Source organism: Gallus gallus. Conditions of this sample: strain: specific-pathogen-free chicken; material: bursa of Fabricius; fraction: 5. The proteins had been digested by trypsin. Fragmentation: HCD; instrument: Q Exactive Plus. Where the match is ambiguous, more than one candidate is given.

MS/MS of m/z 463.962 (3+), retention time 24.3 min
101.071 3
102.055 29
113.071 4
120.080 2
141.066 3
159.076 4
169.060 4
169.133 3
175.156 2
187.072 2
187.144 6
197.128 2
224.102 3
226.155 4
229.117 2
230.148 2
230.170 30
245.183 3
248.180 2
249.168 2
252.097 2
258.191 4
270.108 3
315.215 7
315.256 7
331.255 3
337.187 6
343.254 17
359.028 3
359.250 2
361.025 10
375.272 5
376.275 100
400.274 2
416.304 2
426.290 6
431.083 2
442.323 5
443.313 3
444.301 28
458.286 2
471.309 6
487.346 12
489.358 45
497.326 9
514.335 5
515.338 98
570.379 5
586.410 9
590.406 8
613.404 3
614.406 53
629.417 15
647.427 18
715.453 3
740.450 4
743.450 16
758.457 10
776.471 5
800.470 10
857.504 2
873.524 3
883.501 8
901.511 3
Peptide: (tmt)-LTAVEGTLK(tmt)
ID confidence: 99%
Mods: a TMT 6/10/11-plex tag on the N-terminus and a TMT 6/10/11-plex tag on K9; Monoisotopic mass: 1388.8645 Da; Bond coverage: 8 of 8; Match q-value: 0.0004; Organism: Gallus gallus; Measured neutral mass: 1388.864 Da; Residues whose order the peaks leave open: none
Annotated peaks: [(102.055, "imm E"), (141.066, "internal GT-H2O"), (159.076, "internal GT"), (169.060, "internal EG-H2O"), (187.072, "internal EG"), (229.117, "internal VE"), (230.170, "intact tag"), (245.183, "y2++"), (315.215, "y4-H2O++"), (315.256, "a1"), (343.254, "b1"), (359.250, "y1-NH3"), (376.275, "y1"), (416.304, "a2"), (426.290, "b2-H2O"), (444.301, "b2"), (458.286, "prec-NH3+++"), (487.346, "a3"), (489.358, "y2"), (497.326, "b3-H2O"), (515.338, "b3"), (586.410, "a4"), (590.406, "y3"), (614.406, "b4"), (629.417, "y4-H2O"), (647.427, "y4"), (715.453, "a5"), (743.450, "b5"), (758.457, "y5-H2O"), (776.471, "y5"), (800.470, "b6"), (873.524, "a7"), (883.501, "b7-H2O"), (901.511, "b7")]